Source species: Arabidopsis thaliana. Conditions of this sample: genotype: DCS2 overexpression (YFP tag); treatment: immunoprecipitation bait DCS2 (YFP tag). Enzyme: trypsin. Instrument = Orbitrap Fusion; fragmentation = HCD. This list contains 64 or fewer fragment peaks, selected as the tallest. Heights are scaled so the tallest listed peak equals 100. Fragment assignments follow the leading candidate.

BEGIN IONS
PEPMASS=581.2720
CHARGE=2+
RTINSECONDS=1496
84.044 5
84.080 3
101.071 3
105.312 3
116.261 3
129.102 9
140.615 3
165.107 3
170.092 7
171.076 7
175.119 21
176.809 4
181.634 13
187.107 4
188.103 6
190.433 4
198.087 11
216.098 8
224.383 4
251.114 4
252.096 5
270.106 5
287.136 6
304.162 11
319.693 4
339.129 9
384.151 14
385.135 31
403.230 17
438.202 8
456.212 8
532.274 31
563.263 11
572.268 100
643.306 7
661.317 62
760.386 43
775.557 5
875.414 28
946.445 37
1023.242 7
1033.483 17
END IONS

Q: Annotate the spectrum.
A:
m/z 175.119: y1
m/z 304.162: y2
m/z 403.230: y3
m/z 532.274: y4
m/z 661.317: y5
m/z 760.386: y6
m/z 875.414: y7
m/z 946.445: y8
m/z 1033.483: y9
m/z 216.098: b2
m/z 287.136: b3
m/z 643.306: y5-H2O
m/z 198.087: b2-H2O
m/z 270.106: b3-NH3
m/z 384.151: b4-H2O
m/z 385.135: b4-NH3
m/z 101.071: a1
m/z 188.103: a2
m/z 572.268: precursor-H2O 2+
m/z 84.044: imm(E-H2O)

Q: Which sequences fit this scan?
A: QSADVEEVER - secure, 99%